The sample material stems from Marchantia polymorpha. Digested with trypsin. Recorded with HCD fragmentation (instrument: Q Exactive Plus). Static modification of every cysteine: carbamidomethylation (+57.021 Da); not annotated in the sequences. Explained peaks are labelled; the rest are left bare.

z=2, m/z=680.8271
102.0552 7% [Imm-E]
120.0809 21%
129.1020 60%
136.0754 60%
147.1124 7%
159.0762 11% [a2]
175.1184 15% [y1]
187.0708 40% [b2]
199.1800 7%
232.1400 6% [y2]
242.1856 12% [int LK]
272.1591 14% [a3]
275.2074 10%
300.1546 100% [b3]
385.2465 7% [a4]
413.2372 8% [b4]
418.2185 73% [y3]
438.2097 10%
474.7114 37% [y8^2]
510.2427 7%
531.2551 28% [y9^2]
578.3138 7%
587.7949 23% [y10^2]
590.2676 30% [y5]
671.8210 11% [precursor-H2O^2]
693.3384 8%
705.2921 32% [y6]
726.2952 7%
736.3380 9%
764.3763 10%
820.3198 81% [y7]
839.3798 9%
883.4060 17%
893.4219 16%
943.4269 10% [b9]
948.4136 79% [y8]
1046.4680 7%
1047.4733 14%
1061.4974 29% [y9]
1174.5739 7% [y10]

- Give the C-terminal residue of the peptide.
  R, arginine.

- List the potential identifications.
    GELLKDDGDWGR, near certain, 99%
Further peaks fit a co-eluting peptide: DQLHNAGFYVEADTSDKK (3+, m/z 679.99): y1 147.1124, y2 275.2074, y5 578.3138, y6 693.3384, b7 736.3380, y7 764.3763, b8 883.4060, y8 893.4219, b9 1046.4680